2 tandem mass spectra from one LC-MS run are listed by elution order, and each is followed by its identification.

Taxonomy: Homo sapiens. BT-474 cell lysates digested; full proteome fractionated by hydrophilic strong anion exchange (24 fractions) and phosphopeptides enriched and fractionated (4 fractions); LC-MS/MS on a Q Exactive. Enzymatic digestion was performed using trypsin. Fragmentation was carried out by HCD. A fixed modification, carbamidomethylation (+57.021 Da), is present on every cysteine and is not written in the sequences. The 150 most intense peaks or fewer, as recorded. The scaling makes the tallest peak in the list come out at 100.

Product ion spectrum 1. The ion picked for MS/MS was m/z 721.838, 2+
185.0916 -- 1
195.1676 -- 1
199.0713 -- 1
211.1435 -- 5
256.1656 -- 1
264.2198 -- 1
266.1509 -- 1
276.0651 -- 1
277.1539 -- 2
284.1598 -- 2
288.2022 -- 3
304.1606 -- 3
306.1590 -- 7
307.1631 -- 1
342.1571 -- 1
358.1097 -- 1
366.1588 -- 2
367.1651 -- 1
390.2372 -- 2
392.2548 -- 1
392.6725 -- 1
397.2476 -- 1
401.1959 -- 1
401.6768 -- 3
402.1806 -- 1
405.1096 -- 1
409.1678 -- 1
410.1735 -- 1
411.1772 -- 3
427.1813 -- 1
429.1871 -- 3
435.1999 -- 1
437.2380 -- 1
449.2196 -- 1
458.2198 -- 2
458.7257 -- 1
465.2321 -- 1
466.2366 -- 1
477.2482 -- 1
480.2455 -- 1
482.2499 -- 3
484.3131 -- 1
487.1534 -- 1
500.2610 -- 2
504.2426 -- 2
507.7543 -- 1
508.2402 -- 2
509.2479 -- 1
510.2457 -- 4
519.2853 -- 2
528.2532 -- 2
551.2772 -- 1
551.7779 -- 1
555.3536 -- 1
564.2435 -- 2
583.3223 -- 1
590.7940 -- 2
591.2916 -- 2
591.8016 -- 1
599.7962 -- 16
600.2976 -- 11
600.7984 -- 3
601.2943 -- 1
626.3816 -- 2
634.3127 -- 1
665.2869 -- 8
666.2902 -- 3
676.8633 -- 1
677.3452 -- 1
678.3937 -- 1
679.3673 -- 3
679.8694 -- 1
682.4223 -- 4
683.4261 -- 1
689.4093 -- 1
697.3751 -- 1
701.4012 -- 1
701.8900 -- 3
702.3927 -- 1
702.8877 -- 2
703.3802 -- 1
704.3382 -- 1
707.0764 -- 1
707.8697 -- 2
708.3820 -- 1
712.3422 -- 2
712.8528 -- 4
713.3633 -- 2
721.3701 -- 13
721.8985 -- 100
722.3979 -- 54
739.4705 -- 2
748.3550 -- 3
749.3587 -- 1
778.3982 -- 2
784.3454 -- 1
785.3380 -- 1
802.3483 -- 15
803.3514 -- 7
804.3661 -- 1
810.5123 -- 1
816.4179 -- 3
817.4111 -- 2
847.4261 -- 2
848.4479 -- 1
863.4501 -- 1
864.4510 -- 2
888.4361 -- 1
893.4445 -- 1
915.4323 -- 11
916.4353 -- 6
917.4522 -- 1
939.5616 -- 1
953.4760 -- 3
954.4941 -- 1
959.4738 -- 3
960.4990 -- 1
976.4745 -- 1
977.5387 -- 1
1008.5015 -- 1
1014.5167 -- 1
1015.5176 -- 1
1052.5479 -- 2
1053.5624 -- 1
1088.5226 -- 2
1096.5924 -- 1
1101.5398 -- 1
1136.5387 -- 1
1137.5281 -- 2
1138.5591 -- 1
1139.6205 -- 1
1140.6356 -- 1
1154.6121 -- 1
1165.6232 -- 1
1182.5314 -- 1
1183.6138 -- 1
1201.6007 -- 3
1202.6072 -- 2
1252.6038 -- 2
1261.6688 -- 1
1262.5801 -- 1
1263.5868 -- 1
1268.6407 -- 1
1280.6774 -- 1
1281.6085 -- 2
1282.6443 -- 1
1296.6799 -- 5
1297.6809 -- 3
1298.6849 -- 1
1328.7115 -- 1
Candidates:
#1 QDPSVLHTEEMR selected as M+1: 90%
Ions assigned: 599.80 = y10^2; 802.35 = y6; 600.30 = y10^2 isotope; 915.43 = y7; 665.29 = y5; 803.35 = y6 isotope; 306.16 = y2; 916.44 = y7 isotope; 666.29 = y5 isotope; 600.80 = y10^2 2nd isotope; 401.68 = y6^2; 591.29 = y10-H2O^2 isotope; 564.24 = y4; 458.22 = y7^2; 590.79 = y10-H2O^2; 504.24 = b9^2; 284.16 = internal-PSV; 507.75 = y8^2; 402.18 = y6^2 isotope; 1101.54 = y9; 392.67 = y6-H2O^2; 435.20 = y3; 601.29 = y10^2 3rd isotope; 449.22 = y7-H2O^2; 458.73 = y7^2 isotope; 266.15 = internal-PSV-H2O; 307.16 = y2 isotope; 784.35 = y6-H2O

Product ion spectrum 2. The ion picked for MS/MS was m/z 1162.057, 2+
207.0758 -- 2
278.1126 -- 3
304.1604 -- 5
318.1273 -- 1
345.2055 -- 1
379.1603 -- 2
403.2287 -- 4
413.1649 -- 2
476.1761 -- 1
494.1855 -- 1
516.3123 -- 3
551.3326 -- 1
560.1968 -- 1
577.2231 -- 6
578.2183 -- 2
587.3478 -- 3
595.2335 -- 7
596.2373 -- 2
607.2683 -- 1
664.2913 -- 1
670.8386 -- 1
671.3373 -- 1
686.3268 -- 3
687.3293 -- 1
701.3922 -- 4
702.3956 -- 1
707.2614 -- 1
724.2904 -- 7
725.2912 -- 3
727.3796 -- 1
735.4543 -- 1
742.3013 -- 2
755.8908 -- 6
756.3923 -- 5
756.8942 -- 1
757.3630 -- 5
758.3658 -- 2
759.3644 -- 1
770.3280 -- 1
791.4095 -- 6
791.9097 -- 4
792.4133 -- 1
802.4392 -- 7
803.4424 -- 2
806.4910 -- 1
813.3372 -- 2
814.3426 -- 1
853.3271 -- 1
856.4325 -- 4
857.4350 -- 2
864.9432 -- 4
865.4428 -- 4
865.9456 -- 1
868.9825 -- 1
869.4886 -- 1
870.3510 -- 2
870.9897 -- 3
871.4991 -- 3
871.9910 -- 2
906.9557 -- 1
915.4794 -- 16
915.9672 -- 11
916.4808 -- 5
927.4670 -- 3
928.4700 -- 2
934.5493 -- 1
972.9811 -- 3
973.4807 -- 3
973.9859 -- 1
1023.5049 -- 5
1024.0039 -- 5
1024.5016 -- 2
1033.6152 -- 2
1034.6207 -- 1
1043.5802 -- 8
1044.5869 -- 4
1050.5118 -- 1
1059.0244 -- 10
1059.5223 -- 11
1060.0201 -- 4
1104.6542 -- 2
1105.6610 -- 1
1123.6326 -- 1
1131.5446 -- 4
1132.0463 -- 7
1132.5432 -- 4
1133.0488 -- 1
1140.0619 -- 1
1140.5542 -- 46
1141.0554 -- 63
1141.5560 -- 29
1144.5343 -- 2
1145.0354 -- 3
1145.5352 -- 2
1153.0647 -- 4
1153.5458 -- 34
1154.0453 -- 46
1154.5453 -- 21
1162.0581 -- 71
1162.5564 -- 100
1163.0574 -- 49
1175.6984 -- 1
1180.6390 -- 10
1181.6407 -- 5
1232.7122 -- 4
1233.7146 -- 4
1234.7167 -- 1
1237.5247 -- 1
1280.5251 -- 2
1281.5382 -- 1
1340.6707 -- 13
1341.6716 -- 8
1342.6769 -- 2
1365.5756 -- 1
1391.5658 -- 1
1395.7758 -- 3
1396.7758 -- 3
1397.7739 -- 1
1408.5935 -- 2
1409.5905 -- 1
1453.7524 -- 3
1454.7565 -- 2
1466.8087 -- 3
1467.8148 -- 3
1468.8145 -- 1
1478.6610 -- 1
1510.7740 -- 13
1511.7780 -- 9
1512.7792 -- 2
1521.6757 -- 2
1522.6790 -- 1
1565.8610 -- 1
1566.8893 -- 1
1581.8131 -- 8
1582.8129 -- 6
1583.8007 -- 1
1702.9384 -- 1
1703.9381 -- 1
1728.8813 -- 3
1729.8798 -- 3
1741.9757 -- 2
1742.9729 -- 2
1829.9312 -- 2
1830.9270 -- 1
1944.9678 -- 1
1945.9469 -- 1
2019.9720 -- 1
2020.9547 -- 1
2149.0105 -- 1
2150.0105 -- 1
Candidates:
#1 (carb)-YATDTFAGLCHQLTNALVER: 99%
Ions assigned: 1162.56 = prec^2 isotope; 1162.06 = prec^2; 1163.06 = prec^2 2nd isotope; 1154.05 = prec-NH3^2 isotope; 1153.55 = prec-NH3^2; 1154.55 = prec-NH3^2 2nd isotope; 1510.77 = y13; 1340.67 = y11; 1059.52 = y19^2 isotope; 1180.64 = y10; 1059.02 = y19^2; 1511.78 = y13 isotope; 1581.81 = y14; 1043.58 = y9; 1341.67 = y11 isotope; 802.44 = y7; 724.29 = b6-H2O; 595.23 = b5; 755.89 = y13^2; 1582.81 = y14 isotope; 577.22 = b5-H2O; 791.41 = y14^2; 1024.00 = y18^2 isotope; 1023.50 = y18^2; 1181.64 = y10 isotope; 304.16 = y2; 756.39 = y13^2 isotope; 1060.02 = y19^2 2nd isotope; 403.23 = y3; 864.94 = y15^2; 701.39 = y6; 791.91 = y14^2 isotope; 856.43 = y15-NH3^2; 865.44 = y15^2 isotope; 1044.59 = y9 isotope; 278.11 = b2; 1728.88 = y15; 516.31 = y4; 1453.75 = y12; 973.48 = y17^2 isotope; 587.35 = y5; 1729.88 = y15 isotope; 972.98 = y17^2; 725.29 = b6-H2O isotope; 813.34 = b7; 1512.78 = y13 2nd isotope; 207.08 = b1; 379.16 = b3; 803.44 = y7 isotope; 1454.76 = y12 isotope; 1024.50 = y18^2 2nd isotope; 1408.59 = b12; 1342.68 = y11 2nd isotope; 742.30 = b6; 1521.68 = b13; 1280.53 = b11; 596.24 = b5 isotope; 1829.93 = y16; 494.19 = b4; 670.84 = y11^2; 792.41 = y14^2 2nd isotope; 1409.59 = b12 isotope; 1944.97 = y17; 756.89 = y13^2 2nd isotope; 476.18 = b4-H2O; 702.40 = y6 isotope; 1522.68 = b13 isotope; 2150.01 = b19 isotope; 1830.93 = y16 isotope; 865.95 = y15^2 2nd isotope; 1050.51 = y19-NH3^2; 318.13 = internal-TDT; 906.96 = y16-NH3^2; 814.34 = b7 isotope; 973.99 = y17^2 2nd isotope; 727.38 = y12^2; 2149.01 = b19; 1391.57 = b12-NH3; 671.34 = y11^2 isotope; 1281.54 = b11 isotope